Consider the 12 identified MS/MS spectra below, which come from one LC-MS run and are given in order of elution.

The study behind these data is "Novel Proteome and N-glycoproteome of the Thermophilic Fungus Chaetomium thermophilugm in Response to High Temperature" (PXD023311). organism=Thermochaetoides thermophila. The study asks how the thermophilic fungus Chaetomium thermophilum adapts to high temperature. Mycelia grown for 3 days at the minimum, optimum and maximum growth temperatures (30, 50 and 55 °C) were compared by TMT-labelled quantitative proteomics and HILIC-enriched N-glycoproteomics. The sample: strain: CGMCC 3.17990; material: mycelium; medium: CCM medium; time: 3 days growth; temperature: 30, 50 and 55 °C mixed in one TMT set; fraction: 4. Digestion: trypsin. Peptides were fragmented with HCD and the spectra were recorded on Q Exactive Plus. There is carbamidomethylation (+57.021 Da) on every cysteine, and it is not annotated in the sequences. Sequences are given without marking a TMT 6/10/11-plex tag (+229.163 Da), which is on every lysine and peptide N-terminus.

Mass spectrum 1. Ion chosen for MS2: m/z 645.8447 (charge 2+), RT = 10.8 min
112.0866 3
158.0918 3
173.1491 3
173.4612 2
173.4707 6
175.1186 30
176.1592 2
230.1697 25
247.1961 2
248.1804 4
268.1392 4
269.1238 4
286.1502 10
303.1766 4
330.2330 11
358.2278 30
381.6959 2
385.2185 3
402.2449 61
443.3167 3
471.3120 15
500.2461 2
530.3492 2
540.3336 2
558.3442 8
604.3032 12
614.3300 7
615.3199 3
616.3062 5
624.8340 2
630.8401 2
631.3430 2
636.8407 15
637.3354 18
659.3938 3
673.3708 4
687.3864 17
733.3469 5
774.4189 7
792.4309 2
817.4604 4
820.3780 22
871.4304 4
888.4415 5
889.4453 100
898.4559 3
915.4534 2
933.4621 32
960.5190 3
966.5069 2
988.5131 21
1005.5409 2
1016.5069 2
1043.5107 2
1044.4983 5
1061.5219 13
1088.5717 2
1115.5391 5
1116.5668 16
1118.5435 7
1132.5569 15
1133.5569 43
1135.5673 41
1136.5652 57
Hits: {"QLSESDVQR": "almost certain"}
Theoretical neutral mass: 1289.6778 Da | Observed mass: 1289.675 Da | Stretches of unproven order: none
Ions assigned:
112.09 immonium R-NH3
158.09 y1-NH3
175.12 y1
230.17 cleaved tag
286.15 y2-NH3
303.18 y2
330.23 a1
358.23 b1
385.22 y3-NH3
402.24 y3
443.32 a2
471.31 b2
500.25 y4-NH3
530.35 a3
540.33 b3-H2O
558.34 b3
604.30 y5
636.84 p-H2O^2+
637.34 p-NH3^2+
659.39 a4
687.39 b4
733.35 y6
774.42 b5
820.38 y7
871.43 b6-H2O
889.45 b6
915.45 y8-H2O
933.46 y8
960.52 a7
988.51 b7
1088.57 a8
1116.57 b8

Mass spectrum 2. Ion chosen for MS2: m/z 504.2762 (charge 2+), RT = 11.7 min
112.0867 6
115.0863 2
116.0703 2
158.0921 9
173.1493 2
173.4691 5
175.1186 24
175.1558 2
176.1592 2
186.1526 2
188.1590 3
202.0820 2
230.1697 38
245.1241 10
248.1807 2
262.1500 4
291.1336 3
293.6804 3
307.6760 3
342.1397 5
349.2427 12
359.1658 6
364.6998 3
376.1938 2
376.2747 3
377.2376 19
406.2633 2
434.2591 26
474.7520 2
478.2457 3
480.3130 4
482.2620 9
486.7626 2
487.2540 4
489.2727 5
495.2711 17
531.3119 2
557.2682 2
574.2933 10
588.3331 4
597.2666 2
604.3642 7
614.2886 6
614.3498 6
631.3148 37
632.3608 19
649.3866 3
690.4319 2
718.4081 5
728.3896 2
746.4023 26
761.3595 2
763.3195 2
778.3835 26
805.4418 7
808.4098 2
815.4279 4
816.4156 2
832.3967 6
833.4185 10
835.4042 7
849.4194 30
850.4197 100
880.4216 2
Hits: {"FGPTNSR": "almost certain"}
Theoretical neutral mass: 1006.5399 Da | Observed mass: 1006.538 Da | Stretches of unproven order: none
Ions assigned:
112.09 immonium R-NH3
158.09 y1-NH3
175.12 y1
202.08 NS internal
230.17 cleaved tag
245.12 y2-NH3
262.15 y2
349.24 a1
359.17 y3-NH3
376.19 y3
377.24 b1
406.26 a2
434.26 b2
495.27 p-H2O^2+
531.31 b3
557.27 y5-NH3
574.29 y5
604.36 a4
614.29 y6-NH3
614.35 b4-H2O
631.31 y6
632.36 b4
718.41 a5
728.39 b5-H2O
746.40 b5
815.43 b6-H2O

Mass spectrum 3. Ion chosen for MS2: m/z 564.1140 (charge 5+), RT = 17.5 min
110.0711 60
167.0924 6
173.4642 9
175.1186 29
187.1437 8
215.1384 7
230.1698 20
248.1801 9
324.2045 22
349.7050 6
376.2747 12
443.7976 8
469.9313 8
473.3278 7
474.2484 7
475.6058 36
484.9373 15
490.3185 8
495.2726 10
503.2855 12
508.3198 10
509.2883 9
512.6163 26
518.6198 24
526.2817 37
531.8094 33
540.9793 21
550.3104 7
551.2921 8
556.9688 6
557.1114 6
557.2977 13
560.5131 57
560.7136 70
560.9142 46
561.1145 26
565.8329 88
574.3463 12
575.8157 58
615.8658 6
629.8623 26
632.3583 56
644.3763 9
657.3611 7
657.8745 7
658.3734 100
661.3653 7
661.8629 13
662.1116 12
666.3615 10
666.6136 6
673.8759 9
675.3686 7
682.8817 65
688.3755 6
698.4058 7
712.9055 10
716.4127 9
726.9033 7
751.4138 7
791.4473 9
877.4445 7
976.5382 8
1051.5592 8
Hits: {"KWLEDQGHTLVTTSDKDR": "almost certain"}
Theoretical neutral mass: 2815.5437 Da | Observed mass: 2815.534 Da | Stretches of unproven order: K1-L3, T12-D15, K16-D17
Ions assigned:
110.07 immonium H
175.12 y1
187.14 TL-CO internal
215.14 TL internal
230.17 cleaved tag
324.20 y3^2+
443.80 b3^2+
484.94 b8^3+
508.32 b4^2+
518.62 b9^3+
526.28 y7^2+
560.51 p-H2O^5+
560.71 p-NH3^5+
560.91 p-NH3^5+ isotope
561.11 p-NH3^5+ 2nd isotope
565.83 b5^2+
575.82 y8^2+
629.86 b6^2+
632.36 y9^2+
658.37 b7^2+
673.88 y10-H2O^2+
682.88 y10^2+
726.90 b8^2+
751.41 y11^2+
1051.56 y7

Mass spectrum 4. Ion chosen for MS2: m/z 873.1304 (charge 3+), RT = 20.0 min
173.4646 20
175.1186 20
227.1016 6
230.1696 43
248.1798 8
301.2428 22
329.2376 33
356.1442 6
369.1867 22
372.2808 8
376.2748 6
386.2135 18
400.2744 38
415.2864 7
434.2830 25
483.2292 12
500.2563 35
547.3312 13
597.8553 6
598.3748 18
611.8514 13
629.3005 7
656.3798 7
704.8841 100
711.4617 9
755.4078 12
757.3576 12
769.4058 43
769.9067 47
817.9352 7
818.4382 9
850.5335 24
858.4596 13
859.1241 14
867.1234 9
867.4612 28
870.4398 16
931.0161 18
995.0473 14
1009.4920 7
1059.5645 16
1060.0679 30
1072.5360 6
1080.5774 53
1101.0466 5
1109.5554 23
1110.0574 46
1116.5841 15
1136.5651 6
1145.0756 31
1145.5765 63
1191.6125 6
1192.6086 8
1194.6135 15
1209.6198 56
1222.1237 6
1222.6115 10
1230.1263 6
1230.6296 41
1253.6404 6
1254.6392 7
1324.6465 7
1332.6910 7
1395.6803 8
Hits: {"VAPTIRPEEADEPLLQENPNR": "almost certain"}
Theoretical neutral mass: 2616.3710 Da | Observed mass: 2616.369 Da | Stretches of unproven order: P3-T4, P7-E8, P19-N20
Ions assigned:
175.12 y1
227.10 PE internal
230.17 cleaved tag
301.24 a1
329.24 b1
356.14 PEE internal
369.19 y3-NH3
372.28 a2
386.21 y3
400.27 b2
434.28 b6^2+
483.23 y4-NH3
500.26 y4
547.33 b8^2+
598.37 b4
611.85 b9^2+
629.30 y5
704.88 b11^2+
711.46 b5
757.36 y6
769.41 b12^2+
769.91 b12^2+ isotope
817.94 b13^2+
818.44 b13^2+ isotope
850.53 b6-NH3
867.12 p-H2O^3+
867.46 p-NH3^3+
870.44 y7
931.02 b15^2+
995.05 b16^2+
1059.56 b17^2+
1060.07 b17^2+ isotope
1080.58 y9
1101.05 y19-NH3^2+
1109.56 y19^2+
1110.06 y19^2+ isotope
1116.58 b18^2+
1136.57 y20-NH3^2+
1145.08 y20^2+
1145.58 y20^2+ isotope
1191.61 y10-H2O
1192.61 y10-H2O isotope
1209.62 y10
1222.12 b20^2+
1324.65 y11
1395.68 y12

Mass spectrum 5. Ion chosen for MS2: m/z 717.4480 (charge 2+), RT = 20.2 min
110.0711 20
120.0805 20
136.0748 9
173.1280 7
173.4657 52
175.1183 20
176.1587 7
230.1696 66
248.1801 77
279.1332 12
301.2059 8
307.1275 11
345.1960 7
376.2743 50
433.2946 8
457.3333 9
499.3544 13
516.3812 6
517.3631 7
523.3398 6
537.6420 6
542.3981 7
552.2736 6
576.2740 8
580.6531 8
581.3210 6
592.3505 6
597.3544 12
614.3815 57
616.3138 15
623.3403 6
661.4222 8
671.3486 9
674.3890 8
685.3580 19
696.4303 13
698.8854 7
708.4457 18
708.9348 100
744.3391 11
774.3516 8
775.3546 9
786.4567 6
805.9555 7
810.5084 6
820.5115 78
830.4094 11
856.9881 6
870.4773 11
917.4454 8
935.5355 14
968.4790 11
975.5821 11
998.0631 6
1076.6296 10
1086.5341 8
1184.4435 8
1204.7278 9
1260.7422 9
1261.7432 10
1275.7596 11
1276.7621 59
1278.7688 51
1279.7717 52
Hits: {"LRDPSLFK": "highly likely"}
Theoretical neutral mass: 1432.8808 Da | Observed mass: 1432.881 Da | Stretches of unproven order: L1-R2, P4-L6
Ions assigned:
120.08 immonium F
230.17 cleaved tag
376.27 y1
499.35 b2
523.34 y2
597.35 b3-NH3
614.38 b3
708.45 p-H2O^2+
708.93 p-NH3^2+
820.51 y5
935.54 y6

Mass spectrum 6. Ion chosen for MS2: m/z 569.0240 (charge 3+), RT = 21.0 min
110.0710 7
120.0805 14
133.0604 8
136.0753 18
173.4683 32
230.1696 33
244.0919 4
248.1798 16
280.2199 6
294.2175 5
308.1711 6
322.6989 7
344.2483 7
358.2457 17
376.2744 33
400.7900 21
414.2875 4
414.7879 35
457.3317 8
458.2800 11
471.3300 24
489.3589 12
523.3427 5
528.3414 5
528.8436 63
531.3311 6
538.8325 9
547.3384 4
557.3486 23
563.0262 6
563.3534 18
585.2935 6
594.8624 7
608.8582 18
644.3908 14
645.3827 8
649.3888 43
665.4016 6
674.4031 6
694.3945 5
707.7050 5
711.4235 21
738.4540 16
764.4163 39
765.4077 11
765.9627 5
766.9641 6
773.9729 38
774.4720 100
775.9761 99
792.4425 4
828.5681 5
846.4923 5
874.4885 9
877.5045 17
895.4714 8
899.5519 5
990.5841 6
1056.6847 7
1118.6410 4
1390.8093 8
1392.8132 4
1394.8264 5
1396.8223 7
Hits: {"KQLIDCLK": "almost certain"}
Theoretical neutral mass: 1704.0576 Da | Observed mass: 1704.050 Da | Stretches of unproven order: none
Ions assigned:
230.17 cleaved tag
294.22 b1^2+
358.25 b2^2+
376.27 y1
414.79 b3^2+
471.33 b4^2+
489.36 y2
528.84 b5^2+
563.03 p-H2O^3+
563.35 p-NH3^3+
608.86 b6^2+
649.39 y3
665.40 b7^2+
764.42 y4
828.57 b3
877.50 y5
990.58 y6
1056.68 b5
1118.64 y7

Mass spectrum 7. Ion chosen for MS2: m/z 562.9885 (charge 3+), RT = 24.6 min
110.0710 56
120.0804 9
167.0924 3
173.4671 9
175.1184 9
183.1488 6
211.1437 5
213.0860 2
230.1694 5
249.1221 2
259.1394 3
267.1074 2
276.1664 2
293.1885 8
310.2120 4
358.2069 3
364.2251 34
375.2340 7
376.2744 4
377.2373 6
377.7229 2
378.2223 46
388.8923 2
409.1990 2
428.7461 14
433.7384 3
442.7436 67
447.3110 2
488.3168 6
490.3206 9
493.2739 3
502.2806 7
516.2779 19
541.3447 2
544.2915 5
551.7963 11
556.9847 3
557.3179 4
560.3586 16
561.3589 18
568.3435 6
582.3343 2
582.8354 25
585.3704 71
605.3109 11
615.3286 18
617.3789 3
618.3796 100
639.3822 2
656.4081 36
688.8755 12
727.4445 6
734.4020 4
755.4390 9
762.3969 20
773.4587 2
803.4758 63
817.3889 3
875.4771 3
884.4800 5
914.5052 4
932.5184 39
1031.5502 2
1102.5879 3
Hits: {"FLAGHEFAPIVTR": "almost certain"}
Theoretical neutral mass: 1685.9456 Da | Observed mass: 1685.944 Da | Stretches of unproven order: none
Ions assigned:
110.07 immonium H
120.08 immonium F
175.12 y1
183.15 PI-CO internal
211.14 PI internal
230.17 cleaved tag
259.14 y2-NH3
267.11 HE internal
276.17 y2
293.19 y5^2+
310.21 PIV internal
358.21 y3-NH3
375.23 y3
377.24 b1
378.22 b5^2+
433.74 b6-H2O^2+
442.74 b6^2+
488.32 y4
490.32 b2
516.28 b7^2+
551.80 b8^2+
556.98 p-H2O^3+
557.32 p-NH3^3+
561.36 b3
568.34 y5-NH3
585.37 y5
618.38 b4
639.38 y6-NH3
656.41 y6
727.44 a5
755.44 b5
803.48 y7
884.48 b6
914.51 y8-H2O
932.52 y8
1031.55 b7
1102.59 b8

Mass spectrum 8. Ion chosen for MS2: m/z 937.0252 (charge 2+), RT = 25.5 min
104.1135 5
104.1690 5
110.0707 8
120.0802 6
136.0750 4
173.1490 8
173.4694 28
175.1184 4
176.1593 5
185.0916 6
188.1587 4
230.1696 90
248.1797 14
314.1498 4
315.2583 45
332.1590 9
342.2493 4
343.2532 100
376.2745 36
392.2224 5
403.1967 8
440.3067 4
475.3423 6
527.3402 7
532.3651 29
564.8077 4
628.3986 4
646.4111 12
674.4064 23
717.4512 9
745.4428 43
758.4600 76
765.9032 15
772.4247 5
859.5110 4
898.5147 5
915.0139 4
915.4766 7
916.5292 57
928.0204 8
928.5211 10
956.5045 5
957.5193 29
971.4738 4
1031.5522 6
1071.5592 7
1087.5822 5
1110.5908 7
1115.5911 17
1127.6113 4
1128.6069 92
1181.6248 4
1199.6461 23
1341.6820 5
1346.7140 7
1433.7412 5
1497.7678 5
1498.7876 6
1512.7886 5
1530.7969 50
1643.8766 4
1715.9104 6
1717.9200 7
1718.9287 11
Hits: {"LPSFAPDGTPEGVK": "almost certain"}
Theoretical neutral mass: 1872.0399 Da | Observed mass: 1872.036 Da | Stretches of unproven order: P10-E11
Ions assigned:
120.08 immonium F
185.09 PS internal
230.17 cleaved tag
314.15 PSF-H2O internal
315.26 a1
332.16 PSF internal
343.25 b1
376.27 y1
403.20 PSFA internal
440.31 b2
475.34 y2
527.34 b3
532.37 y3
564.81 y9^2+
646.41 a4
674.41 b4
717.45 a5
745.44 b5
758.46 y5
765.90 y13^2+
859.51 y6
898.51 y7-H2O
916.53 y7
928.02 p-H2O^2+
928.52 p-H2O^2+ isotope
957.52 b7
1031.55 y8
1110.59 y9-H2O
1115.59 b9
1128.61 y9
1181.62 y10-H2O
1199.65 y10
1341.68 b11
1346.71 y11
1433.74 y12
1497.77 b13
1512.79 y13-H2O
1530.80 y13

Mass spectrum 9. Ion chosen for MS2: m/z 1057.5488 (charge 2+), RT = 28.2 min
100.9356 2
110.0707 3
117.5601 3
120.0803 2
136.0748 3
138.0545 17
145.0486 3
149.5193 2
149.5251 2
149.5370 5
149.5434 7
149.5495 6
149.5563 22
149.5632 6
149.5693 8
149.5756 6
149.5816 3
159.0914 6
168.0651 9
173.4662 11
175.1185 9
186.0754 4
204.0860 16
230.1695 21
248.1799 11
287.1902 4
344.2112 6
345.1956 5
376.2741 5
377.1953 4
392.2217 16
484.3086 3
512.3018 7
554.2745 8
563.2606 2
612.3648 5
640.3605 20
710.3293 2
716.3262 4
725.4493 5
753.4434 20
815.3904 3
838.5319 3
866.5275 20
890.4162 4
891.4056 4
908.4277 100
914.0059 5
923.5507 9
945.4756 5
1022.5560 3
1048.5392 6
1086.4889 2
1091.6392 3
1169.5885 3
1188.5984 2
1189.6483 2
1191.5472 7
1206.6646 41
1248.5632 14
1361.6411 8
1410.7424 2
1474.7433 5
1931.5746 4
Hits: {"GGPAQLLGPADPTFGEAMR": "almost certain"}
Theoretical neutral mass: 2113.0829 Da | Observed mass: 2113.083 Da | Stretches of unproven order: P3-A4, P9-A10, P12-T13, G15-E16, A17-M18
Ions assigned:
120.08 immonium F
175.12 y1
230.17 cleaved tag
287.19 b1
344.21 b2
377.20 y3
484.31 a4
512.30 b4
563.26 y5
612.36 a5
640.36 b5
710.33 y6
725.45 a6
753.44 b6
838.53 a7
866.53 b7
890.42 y8-H2O
891.41 y8-NH3
908.43 y8
923.55 b8
1048.54 p-H2O^2+
1091.64 b10
1189.65 b11-NH3
1191.55 y11
1206.66 b11
1248.56 y12
1361.64 y13
1474.74 y14

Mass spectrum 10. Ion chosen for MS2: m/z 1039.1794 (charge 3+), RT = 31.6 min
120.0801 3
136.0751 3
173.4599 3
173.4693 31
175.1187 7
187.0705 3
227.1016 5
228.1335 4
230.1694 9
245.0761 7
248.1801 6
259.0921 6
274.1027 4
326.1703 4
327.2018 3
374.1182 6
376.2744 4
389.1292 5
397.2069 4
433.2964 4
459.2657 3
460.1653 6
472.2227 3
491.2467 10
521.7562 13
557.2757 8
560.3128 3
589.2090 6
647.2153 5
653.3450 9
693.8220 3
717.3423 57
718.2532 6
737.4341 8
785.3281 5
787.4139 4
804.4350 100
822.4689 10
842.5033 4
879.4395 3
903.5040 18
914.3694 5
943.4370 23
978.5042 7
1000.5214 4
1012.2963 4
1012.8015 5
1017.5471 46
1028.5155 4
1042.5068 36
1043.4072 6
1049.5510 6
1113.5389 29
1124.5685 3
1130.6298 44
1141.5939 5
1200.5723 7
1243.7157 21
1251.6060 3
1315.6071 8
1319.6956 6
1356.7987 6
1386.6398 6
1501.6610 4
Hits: {"M(ox)NPEPEVASDADEELIINVPFTGQVR": "highly likely"}
Theoretical neutral mass: 3114.5382 Da | Observed mass: 3114.516 Da | Stretches of unproven order: M1-N2, P3-E4, P5-E6, P20-F21, G23-V25
Ions assigned:
120.08 immonium F
175.12 y1
187.07 DA internal
227.10 PE internal
228.13 IN internal
230.17 cleaved tag
245.08 DE internal
259.09 EE internal
274.10 ASD internal
326.17 PEV internal
327.20 INV internal
374.12 DEE internal
389.13 SDAD internal
397.21 PEVA internal
459.27 y4
491.25 b2
560.31 y5
653.35 b4-CH4SO
717.34 b4
787.41 y7-NH3
804.44 y7
879.44 b6-CH4SO
903.50 y8
943.44 b6
978.50 b7-CH4SO
1000.52 y9-NH3
1017.55 y9
1028.52 y19-H2O^2+
1042.51 b7
1049.55 b8-CH4SO
1113.54 b8
1130.63 y10
1200.57 b9
1243.72 y11
1251.61 b10-CH4SO
1315.61 b10
1356.80 y12
1386.64 b11
1501.66 b12

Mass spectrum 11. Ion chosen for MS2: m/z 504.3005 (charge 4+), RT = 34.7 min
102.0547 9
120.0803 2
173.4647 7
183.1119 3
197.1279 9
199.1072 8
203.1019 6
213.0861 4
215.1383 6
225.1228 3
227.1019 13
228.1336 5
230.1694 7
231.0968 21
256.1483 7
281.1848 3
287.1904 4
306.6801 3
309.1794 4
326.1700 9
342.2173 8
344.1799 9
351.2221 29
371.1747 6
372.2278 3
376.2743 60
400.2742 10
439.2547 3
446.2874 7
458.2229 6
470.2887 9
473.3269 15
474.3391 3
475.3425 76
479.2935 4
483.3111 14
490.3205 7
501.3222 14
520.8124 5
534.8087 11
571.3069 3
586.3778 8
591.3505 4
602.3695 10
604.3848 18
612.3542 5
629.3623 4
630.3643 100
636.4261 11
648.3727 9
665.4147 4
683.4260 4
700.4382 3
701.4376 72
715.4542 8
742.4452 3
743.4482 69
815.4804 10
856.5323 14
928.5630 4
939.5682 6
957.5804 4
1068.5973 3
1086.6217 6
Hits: {"GLTELLTELNPEVK": "almost certain"}
Theoretical neutral mass: 2013.1764 Da | Observed mass: 2013.173 Da | Stretches of unproven order: none
Ions assigned:
102.05 immonium E
197.13 LT-H2O internal
199.11 PE-CO internal
203.10 TE-CO internal
213.09 TE-H2O internal
215.14 LT internal
227.10 PE internal
228.13 LN internal
230.17 cleaved tag
231.10 TE internal
287.19 b1
326.17 PEV internal
342.22 y4-H2O^2+
344.18 LTE internal
351.22 y4^2+
376.27 y1
400.27 b2
458.22 TELN internal
473.33 a3
475.34 y2
483.31 b3-H2O
501.32 b3
586.38 y3-H2O
602.37 a4
604.38 y3
612.35 b4-H2O
630.36 b4
683.43 y4-H2O
701.44 y4
715.45 a5
743.45 b5
815.48 y5
856.53 b6
928.56 y6
939.57 b7-H2O
957.58 b7
1086.62 b8

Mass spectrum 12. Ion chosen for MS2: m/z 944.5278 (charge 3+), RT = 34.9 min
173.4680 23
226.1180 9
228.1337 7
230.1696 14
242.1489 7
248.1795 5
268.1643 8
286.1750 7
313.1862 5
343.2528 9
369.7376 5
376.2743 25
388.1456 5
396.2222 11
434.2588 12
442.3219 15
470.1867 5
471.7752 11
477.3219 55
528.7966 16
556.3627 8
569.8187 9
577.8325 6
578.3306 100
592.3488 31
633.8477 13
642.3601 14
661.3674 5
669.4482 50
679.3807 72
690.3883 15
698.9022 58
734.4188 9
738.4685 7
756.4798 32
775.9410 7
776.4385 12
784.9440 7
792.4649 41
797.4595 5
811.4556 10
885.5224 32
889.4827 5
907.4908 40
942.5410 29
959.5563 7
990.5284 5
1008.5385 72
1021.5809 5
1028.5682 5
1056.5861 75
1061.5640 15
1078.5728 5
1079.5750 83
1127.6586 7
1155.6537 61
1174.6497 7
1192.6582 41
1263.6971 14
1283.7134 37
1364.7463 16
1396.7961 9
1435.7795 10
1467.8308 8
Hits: {"IVGGLSEGNVQLATAIATDISDTK": "almost certain"}
Theoretical neutral mass: 2830.5693 Da | Observed mass: 2830.562 Da | Stretches of unproven order: none
Ions assigned:
228.13 VQ internal
230.17 cleaved tag
242.15 QL internal
268.16 LAT-H2O internal
286.18 LAT internal
313.19 QLA internal
343.25 b1
376.27 y1
388.15 SEGN internal
442.32 b2
477.32 y2
556.36 b4
592.35 y3
661.37 y4-H2O
669.45 b5
679.38 y4
738.47 b6-H2O
756.48 b6
792.46 y5
885.52 b7
889.48 y6-H2O
907.49 y6
942.54 b8
990.53 y7-H2O
1008.54 y7
1056.59 b9
1061.56 y8-H2O
1079.58 y8
1127.66 a10
1155.65 b10
1174.65 y9-H2O
1192.66 y9
1263.70 y10
1283.71 b11
1364.75 y11
1396.80 b12
1435.78 y12
1467.83 b13